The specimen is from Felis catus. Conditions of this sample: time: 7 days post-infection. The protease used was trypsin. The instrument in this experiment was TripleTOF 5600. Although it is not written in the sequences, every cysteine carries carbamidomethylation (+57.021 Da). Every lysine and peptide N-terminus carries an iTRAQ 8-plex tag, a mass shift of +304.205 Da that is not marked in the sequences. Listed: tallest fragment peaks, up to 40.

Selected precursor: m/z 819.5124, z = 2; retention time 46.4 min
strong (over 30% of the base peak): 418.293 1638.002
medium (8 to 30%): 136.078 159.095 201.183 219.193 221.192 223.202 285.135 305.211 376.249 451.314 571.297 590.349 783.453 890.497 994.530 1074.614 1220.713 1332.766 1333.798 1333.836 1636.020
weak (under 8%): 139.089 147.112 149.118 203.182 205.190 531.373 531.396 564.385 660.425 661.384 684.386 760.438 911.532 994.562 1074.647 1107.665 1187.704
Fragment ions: 451.314 (y1 +K), 1107.665 (y7), 1220.713 (y8 +I), 418.293 (b1 +I), 531.373 (b2 +I), 660.425 (b3 +E), 890.497 (b5 +ET), 1074.647 (b7 +LA), 1187.704 (b8 +L), 305.211 (intact tag)
Best candidate: IIEETLALK
Match confidence: 0.99
Chemical formula: C61[13C]14H132N16[15N]2O21 | Calculated mass: 1637.0225 Da | Matched intensity: 24% | Cleavages seen: 6 of 8 | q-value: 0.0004 | From protein: Arp2/3 complex 34 kDa subunit (ARPC2, A0ABI7YXA9)